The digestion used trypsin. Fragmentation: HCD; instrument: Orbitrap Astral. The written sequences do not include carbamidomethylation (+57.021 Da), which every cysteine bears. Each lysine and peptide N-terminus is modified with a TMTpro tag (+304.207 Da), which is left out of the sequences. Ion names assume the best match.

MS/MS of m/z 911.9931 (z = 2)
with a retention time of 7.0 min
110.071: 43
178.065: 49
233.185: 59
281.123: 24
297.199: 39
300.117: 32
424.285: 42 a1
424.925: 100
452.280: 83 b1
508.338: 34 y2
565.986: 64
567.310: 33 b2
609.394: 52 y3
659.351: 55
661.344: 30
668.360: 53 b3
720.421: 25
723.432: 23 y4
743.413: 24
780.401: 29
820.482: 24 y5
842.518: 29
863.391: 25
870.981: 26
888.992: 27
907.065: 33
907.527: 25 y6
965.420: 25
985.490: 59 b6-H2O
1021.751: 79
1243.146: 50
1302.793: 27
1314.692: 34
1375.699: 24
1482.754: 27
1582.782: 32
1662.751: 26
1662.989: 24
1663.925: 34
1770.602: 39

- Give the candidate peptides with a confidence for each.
  FDTTFSPNTGK (prob. 0.99)

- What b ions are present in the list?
  b1, b2 and b3.

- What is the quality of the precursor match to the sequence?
  Expected m/z 911.9952; deviation -2.3 ppm.

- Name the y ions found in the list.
  y2, y3, y4, y5 and y6.

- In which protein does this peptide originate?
  Non-selective voltage-gated ion channel VDAC2 (VDAC2, P45880), residues 110 to 120.